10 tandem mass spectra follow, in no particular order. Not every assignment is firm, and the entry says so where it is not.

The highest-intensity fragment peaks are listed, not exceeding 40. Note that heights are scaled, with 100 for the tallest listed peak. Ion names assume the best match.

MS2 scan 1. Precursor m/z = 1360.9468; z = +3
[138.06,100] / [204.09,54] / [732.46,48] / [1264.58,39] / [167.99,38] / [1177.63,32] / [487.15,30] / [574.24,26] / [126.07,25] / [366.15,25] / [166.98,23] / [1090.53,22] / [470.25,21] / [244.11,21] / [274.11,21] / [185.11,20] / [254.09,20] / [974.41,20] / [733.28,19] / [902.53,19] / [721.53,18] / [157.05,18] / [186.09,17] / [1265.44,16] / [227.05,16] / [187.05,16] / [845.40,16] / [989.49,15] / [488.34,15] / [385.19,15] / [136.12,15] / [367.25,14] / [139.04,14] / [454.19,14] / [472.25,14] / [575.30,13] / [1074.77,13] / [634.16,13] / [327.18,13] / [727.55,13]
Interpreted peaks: nothing assigned
Candidate peptides: no confident match

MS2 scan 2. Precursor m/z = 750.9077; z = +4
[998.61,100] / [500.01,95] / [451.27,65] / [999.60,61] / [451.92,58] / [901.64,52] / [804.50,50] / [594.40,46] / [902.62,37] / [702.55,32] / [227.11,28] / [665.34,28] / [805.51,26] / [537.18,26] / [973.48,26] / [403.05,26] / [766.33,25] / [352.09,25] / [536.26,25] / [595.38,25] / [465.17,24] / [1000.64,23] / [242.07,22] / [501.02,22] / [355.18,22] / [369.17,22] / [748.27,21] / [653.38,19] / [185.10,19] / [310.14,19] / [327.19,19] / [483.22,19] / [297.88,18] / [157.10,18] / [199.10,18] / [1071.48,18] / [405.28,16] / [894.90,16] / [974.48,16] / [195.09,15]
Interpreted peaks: nothing assigned
Candidate peptides: unknown

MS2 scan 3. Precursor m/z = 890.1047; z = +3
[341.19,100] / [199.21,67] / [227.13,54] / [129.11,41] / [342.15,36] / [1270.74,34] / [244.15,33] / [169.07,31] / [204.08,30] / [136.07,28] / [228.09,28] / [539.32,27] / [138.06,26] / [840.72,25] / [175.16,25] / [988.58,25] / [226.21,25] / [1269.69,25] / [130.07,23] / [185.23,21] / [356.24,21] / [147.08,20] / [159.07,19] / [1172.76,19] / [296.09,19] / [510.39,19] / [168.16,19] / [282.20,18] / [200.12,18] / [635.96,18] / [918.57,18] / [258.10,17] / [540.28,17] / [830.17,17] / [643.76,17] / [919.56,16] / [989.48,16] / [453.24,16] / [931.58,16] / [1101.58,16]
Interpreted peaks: nothing assigned
Candidate peptides: no reliable match

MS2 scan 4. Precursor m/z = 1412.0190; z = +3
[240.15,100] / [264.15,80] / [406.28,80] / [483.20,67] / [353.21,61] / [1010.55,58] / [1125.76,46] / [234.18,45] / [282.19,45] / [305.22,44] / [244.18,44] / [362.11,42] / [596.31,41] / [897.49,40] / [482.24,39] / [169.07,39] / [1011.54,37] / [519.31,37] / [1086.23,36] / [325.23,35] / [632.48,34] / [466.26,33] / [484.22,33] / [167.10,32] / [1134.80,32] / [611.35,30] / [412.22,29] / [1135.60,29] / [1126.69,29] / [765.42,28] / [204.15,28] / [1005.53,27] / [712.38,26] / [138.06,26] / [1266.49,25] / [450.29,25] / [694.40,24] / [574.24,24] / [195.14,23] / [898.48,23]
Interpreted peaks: nothing assigned
Candidate peptides: unknown

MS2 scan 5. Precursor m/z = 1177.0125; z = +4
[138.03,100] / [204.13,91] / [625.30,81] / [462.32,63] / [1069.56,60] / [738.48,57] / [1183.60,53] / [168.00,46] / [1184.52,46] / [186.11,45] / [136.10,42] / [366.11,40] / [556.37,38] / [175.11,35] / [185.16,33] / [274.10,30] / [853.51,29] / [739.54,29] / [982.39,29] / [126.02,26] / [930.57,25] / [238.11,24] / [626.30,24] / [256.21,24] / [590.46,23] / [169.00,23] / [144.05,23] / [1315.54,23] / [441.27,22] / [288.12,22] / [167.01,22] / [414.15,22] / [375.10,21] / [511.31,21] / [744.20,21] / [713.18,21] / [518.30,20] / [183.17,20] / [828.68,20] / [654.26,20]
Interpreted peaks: nothing assigned
Candidate peptides: no confident match

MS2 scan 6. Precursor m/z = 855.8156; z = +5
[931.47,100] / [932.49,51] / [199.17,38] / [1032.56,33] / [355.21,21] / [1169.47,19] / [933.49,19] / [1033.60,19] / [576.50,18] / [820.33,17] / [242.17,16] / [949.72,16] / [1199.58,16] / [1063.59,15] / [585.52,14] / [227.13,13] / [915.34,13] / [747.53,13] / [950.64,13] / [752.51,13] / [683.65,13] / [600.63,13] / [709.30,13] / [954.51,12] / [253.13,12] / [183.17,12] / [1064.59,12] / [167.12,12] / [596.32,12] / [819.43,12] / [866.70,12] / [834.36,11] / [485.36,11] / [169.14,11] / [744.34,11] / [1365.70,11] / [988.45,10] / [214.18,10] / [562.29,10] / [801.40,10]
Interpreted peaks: nothing assigned
Candidate peptides: none found

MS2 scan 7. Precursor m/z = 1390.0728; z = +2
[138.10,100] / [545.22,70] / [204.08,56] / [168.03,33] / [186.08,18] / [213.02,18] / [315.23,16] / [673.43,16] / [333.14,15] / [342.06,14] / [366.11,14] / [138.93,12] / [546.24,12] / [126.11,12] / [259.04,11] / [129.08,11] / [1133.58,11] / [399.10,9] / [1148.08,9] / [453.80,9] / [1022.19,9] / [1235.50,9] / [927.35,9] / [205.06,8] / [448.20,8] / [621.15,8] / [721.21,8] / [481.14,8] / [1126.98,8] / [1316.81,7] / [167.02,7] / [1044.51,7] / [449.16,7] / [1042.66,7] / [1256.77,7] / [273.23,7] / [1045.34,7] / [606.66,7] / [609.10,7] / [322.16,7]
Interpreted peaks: nothing assigned
Candidate peptides: no reliable match

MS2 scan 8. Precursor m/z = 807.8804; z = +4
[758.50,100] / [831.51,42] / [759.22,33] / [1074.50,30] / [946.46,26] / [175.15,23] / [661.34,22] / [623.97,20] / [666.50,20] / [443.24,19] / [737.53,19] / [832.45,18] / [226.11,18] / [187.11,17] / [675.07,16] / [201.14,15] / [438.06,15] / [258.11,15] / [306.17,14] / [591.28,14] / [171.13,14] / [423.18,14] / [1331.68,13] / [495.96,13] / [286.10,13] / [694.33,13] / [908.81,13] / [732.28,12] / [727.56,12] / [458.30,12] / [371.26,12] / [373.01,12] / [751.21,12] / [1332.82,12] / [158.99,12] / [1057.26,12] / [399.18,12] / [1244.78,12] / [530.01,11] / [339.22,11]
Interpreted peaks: nothing assigned
Candidate peptides: unassigned

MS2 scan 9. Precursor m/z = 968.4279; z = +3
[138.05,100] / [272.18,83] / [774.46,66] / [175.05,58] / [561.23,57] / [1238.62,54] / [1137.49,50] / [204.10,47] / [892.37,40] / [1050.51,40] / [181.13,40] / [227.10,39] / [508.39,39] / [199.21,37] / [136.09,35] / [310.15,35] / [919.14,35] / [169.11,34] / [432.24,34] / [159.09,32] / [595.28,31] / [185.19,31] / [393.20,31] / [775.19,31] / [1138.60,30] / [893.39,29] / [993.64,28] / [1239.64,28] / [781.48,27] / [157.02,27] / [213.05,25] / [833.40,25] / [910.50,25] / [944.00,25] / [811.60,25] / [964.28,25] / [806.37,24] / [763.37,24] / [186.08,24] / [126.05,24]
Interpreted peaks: nothing assigned
Candidate peptides: unassigned

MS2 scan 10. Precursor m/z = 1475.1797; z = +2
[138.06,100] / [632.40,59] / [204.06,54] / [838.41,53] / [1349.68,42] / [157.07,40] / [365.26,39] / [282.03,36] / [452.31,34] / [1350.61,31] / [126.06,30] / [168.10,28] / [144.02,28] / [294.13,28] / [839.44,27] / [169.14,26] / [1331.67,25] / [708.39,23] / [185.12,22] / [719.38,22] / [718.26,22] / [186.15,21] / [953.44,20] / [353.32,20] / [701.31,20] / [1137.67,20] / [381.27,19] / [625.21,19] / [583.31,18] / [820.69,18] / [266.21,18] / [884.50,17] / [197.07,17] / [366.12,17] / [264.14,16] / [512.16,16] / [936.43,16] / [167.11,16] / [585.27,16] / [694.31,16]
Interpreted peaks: nothing assigned
Candidate peptides: no peptide assigned

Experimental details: Sample from Mus musculus. The instrument in this experiment was Orbitrap Fusion Lumos. Fragment masses are of low resolution, good to about 0.5 m/z.